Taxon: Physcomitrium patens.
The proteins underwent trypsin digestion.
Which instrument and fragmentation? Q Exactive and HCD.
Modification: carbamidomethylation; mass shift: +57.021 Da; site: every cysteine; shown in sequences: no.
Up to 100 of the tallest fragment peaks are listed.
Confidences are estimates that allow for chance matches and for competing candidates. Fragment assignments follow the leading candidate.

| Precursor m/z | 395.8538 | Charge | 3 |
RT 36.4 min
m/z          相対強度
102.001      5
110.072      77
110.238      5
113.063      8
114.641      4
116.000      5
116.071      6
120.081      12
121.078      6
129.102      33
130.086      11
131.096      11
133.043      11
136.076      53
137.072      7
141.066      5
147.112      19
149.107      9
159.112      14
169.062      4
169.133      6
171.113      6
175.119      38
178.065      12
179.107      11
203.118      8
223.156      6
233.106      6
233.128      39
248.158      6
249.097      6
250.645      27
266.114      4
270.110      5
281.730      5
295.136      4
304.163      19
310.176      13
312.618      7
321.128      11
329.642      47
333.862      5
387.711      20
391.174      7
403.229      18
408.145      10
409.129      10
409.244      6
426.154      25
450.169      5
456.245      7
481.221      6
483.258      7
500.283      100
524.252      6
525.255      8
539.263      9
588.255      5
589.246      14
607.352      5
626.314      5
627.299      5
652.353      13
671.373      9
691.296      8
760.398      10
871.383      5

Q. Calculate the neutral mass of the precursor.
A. The calculation (m/z − 1.00728) × 3 returns 1184.540 Da.

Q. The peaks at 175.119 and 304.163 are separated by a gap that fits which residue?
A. The two peaks differ by 129.044; this matches glutamate (E), residue mass 129.043.

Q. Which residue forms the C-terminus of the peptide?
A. Arginine, R.

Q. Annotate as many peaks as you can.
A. 175.119 y1 | 304.163 y2 | 403.229 y3 | 500.283 y4 | 250.645 y4^2 | 760.398 y6 | 426.154 b3 | 483.258 y4-NH3 | 408.145 b3-H2O | 409.129 b3-NH3 | 133.043 a1 | 110.072 immonium H | 136.076 immonium Y

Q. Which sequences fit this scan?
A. CQHPYPVER
How sure: secure, 99%

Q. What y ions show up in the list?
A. y1, y2, y3, y4 and y6.

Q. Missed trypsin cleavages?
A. There are none.

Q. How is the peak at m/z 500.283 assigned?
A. What appears at m/z 500.283 is y4, namely the last 4 residues (PVER), charge 1+.